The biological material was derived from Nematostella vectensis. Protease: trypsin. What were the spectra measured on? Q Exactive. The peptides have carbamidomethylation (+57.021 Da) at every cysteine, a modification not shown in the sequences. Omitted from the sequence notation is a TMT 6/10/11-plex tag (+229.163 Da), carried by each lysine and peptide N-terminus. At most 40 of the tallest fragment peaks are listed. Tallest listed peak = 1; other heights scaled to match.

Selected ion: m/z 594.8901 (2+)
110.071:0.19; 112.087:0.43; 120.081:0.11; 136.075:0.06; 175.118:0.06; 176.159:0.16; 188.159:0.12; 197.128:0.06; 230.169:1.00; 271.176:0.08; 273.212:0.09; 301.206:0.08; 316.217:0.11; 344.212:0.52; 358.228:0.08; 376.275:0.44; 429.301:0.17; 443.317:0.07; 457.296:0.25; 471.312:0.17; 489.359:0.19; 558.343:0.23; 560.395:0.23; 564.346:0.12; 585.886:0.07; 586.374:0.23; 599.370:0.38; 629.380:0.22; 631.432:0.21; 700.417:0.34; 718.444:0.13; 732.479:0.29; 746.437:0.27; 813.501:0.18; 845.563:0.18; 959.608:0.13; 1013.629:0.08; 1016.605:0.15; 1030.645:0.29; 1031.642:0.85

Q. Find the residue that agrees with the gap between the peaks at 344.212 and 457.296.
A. The gap is 113.084, which matches leucine or isoleucine (L/I), residue mass 113.084.

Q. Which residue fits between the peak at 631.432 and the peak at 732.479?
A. The match is threonine (T): gap 101.047, residue mass 101.048.

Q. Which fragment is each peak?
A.
y1 376.275
y2 489.359
y3 560.395
y4 631.432
y4^2+ 316.217
y5 732.479
y6 845.563
b1 344.212
b2 457.296
b3 558.343
b4 629.380
b5 700.417
b6 813.501
y5-NH3^2+ 358.228
a2 429.301
p-H2O^2+ 585.886
p-NH3^2+ 586.374
cleaved tag 230.169

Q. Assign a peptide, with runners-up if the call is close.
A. NLTAALK (confident)

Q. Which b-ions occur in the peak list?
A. b1, b2, b3, b4, b5 and b6.

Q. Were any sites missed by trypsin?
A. None.